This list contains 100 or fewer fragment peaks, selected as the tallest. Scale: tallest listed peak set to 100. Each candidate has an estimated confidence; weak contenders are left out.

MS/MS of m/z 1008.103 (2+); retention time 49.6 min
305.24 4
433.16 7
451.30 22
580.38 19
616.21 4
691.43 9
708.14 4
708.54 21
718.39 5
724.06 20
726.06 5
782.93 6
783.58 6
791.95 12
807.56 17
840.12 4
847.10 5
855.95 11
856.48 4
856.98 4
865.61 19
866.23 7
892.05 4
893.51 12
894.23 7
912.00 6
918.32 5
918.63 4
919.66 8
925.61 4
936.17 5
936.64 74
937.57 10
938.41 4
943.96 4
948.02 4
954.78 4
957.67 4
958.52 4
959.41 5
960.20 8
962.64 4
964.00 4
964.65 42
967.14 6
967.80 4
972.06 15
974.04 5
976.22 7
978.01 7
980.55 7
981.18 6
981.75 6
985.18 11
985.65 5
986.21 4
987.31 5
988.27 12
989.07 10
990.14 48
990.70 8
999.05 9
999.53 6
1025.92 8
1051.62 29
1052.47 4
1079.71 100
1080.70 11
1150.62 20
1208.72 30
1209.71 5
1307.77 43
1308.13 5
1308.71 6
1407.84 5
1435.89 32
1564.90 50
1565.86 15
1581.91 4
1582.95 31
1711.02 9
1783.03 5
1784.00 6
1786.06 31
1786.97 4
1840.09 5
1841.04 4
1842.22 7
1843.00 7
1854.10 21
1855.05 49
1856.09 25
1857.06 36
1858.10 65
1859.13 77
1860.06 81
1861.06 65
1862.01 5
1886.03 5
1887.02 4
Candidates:
1) [TMTpro]-QK[TMTpro]VDEVQEK[TMTpro] - 0.99
Modified residues: a TMTpro tag on the N-terminus, a TMTpro tag on K2 and a TMTpro tag on K9; Chemical formula: C70[13C]21H154N16[15N]6O27; Calculated monoisotopic mass: 2014.1880 Da; Share of listed intensity explained: 41%; Backbone bonds with an ion: 8 of 8; Protein match: Uncharacterized protein (KY5_5377c, A0A291QG26); Organism: Streptomyces formicae; Measured neutral mass: 2014.191 Da
Assigned peaks: 1079.71 -> b_4, 936.64 -> y_5 or a_3, 1564.90 -> b_8, 1307.77 -> b_6, 964.65 -> b_3, 1435.89 -> b_7, 1582.95 -> y_8, 1208.72 -> b_5, 1051.62 -> y_6, 451.30 -> y_1, 708.54 -> y_3, 1150.62 -> y_7, 580.38 -> y_2, 865.61 -> b_2, 807.56 -> y_4, 1565.86 -> b_8 isotope, 791.95 -> y_8++, 1080.70 -> b_4 isotope, 691.43 -> y_3-NH3, 999.05 -> p-H2O++, 1407.84 -> a_7, 1209.71 -> b_5 isotope, 1052.47 -> y_6 isotope, 918.63 -> y_5-H2O

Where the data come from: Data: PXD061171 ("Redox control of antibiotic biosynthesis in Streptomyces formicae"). The biological source of the sample is Streptomyces formicae. Proteins were subjected to digestion with trypsin. The mass spectrometer used was Orbitrap Eclipse, with CID as the fragmentation method. MS2 resolution: low (0.5 m/z tolerance).